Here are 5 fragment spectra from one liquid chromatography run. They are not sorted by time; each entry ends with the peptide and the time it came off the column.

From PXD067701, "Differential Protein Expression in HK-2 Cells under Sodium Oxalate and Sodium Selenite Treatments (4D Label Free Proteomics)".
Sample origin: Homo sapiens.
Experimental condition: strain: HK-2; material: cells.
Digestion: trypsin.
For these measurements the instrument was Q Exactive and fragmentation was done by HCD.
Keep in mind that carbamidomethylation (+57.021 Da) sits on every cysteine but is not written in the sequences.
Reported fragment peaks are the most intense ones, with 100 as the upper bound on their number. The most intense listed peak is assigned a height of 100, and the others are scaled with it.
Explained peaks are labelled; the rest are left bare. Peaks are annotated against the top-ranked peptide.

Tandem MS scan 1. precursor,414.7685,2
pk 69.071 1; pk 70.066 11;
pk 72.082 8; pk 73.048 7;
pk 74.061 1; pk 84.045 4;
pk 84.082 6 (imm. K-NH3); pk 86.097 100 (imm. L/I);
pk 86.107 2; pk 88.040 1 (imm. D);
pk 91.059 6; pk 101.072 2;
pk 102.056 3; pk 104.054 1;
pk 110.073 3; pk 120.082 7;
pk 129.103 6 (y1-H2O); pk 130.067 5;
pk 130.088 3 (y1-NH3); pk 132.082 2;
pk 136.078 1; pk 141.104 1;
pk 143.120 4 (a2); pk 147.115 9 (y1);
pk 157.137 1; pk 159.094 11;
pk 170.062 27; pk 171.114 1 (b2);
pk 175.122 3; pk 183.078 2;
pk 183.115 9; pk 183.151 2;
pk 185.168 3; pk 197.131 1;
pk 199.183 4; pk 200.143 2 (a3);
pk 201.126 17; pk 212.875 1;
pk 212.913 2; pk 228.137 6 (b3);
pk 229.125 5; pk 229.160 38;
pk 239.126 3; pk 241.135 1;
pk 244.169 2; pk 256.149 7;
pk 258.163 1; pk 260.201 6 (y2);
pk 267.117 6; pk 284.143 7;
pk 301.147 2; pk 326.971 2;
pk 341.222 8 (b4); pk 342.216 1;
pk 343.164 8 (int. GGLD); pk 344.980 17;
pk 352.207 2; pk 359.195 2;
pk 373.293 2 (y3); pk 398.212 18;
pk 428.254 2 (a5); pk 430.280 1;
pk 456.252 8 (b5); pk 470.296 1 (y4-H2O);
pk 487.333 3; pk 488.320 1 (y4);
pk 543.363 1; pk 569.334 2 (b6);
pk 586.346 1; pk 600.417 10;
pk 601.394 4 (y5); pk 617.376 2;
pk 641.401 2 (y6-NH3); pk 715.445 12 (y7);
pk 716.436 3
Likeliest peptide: IGGLDIIK, secure, 99%
Retention time: 53.4 min

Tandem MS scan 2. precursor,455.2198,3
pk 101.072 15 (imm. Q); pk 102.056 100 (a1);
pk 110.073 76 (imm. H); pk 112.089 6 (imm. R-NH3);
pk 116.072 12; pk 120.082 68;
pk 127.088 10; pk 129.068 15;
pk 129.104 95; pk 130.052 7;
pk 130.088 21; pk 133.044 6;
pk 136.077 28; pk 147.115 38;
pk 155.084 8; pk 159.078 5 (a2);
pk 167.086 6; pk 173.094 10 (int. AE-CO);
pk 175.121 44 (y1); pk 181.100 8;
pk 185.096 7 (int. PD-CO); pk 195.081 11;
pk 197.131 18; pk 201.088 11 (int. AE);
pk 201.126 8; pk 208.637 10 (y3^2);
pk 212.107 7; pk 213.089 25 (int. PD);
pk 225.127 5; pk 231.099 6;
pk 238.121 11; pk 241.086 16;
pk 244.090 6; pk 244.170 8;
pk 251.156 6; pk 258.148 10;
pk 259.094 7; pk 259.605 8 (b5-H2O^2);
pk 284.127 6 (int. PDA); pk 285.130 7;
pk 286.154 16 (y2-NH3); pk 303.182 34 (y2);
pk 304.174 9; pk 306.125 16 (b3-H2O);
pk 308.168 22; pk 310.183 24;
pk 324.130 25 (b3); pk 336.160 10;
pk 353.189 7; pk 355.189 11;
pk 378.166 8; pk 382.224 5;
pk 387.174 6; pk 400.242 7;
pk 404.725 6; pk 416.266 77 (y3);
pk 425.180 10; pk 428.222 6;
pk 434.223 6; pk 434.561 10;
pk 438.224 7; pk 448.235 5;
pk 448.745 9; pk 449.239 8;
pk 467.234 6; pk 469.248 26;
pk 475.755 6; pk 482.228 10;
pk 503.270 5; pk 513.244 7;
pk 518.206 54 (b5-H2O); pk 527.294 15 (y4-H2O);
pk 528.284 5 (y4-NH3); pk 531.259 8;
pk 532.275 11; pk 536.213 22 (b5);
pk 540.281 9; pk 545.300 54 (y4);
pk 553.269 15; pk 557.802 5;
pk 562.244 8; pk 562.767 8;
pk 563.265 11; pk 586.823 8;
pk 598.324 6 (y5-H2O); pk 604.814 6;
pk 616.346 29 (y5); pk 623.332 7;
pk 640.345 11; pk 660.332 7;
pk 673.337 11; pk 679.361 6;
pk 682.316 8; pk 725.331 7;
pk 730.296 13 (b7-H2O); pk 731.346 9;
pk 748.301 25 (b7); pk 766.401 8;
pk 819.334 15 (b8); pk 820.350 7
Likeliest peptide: EGHPDPDAELQR, secure, 99%
Retention time: 16.7 min

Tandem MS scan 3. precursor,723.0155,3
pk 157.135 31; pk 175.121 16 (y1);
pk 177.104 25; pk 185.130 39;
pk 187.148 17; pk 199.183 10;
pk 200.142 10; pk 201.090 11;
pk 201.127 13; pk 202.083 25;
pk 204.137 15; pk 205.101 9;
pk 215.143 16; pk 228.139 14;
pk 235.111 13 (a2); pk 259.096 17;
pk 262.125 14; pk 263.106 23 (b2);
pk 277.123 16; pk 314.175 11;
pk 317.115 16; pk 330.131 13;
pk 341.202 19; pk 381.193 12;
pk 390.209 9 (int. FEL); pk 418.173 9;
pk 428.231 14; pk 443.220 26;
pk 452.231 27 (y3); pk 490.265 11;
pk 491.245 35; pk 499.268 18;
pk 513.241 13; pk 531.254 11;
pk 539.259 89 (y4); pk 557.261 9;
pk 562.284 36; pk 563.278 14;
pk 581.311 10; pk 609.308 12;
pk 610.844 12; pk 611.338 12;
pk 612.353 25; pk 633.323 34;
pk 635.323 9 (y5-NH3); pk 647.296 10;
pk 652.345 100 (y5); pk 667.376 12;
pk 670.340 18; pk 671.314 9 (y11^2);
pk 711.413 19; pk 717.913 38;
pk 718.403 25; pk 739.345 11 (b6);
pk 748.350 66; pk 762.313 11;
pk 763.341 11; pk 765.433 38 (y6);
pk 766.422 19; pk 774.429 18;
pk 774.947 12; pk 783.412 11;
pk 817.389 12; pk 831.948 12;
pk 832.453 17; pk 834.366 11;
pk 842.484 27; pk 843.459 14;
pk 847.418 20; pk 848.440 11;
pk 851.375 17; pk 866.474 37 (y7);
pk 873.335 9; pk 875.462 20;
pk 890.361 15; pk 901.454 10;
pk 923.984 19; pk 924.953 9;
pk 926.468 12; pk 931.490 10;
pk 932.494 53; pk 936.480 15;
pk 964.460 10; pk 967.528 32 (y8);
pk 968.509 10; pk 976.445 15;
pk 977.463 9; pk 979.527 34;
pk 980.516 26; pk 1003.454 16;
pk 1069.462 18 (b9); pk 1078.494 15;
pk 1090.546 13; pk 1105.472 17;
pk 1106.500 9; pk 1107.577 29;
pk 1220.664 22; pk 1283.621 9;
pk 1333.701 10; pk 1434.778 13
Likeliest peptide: FDFELSSQDMTTLLSYNR, secure, 99%
Retention time: 135.8 min

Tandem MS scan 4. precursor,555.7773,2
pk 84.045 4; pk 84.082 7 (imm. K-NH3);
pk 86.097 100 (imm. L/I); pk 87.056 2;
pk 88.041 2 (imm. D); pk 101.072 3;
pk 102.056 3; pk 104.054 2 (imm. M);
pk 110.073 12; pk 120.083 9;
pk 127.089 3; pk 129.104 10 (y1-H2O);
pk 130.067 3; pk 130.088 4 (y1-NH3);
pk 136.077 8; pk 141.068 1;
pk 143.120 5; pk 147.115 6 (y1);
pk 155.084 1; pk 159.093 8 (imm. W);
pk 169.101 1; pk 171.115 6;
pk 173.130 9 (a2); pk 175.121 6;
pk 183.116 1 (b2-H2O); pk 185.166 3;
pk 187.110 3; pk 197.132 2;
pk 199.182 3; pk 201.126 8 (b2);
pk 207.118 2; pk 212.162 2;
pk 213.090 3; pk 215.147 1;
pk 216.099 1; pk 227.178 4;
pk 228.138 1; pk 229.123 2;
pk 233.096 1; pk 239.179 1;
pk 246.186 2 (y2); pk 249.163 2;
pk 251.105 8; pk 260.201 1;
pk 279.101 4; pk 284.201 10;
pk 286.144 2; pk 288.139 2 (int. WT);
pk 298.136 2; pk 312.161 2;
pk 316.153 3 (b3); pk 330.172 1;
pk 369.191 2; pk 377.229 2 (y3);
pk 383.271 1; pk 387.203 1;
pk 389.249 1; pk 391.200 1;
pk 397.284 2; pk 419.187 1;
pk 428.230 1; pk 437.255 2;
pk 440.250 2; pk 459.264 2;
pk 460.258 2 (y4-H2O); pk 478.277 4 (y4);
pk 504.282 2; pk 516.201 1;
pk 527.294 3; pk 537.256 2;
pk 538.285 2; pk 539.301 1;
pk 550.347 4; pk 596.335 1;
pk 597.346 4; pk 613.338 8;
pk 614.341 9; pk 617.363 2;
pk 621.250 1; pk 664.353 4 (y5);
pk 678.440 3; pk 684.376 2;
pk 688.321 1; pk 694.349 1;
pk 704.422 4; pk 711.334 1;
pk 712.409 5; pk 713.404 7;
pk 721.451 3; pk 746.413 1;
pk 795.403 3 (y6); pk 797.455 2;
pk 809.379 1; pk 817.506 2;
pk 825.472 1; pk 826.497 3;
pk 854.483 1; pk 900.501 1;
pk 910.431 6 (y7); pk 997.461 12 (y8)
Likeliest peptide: ISDMWTMVK, secure, 99%
Retention time: 56.0 min

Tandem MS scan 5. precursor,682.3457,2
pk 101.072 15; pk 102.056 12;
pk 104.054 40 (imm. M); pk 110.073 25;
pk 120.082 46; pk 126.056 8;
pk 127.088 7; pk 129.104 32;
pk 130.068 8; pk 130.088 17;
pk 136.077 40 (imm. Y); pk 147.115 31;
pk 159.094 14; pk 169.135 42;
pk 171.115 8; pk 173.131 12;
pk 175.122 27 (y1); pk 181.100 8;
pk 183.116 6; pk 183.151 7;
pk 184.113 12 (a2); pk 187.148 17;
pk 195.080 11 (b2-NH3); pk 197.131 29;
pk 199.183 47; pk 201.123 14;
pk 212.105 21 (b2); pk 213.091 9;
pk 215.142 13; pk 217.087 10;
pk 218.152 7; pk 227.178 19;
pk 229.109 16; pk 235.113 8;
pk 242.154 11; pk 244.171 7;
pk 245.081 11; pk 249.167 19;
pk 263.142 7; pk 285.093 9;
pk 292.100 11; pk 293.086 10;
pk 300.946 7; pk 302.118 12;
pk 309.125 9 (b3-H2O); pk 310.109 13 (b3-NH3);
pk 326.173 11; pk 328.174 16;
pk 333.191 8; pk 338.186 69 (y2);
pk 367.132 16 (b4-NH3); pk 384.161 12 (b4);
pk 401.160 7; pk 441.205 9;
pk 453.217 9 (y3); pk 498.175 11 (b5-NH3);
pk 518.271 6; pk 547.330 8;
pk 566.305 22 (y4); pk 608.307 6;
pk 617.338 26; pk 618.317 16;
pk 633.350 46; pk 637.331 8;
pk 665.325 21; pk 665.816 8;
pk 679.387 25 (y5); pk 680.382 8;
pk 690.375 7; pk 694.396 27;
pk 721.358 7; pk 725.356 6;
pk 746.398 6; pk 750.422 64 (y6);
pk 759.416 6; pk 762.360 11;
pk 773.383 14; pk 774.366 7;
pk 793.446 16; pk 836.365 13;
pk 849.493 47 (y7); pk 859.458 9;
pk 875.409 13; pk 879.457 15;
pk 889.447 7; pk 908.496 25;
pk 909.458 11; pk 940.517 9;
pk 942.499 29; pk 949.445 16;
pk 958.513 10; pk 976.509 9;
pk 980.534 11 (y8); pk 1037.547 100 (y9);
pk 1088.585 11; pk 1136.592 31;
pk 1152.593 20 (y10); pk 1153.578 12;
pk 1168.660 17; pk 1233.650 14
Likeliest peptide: NPDGMVALLDYR, secure, 99%
Retention time: 79.8 min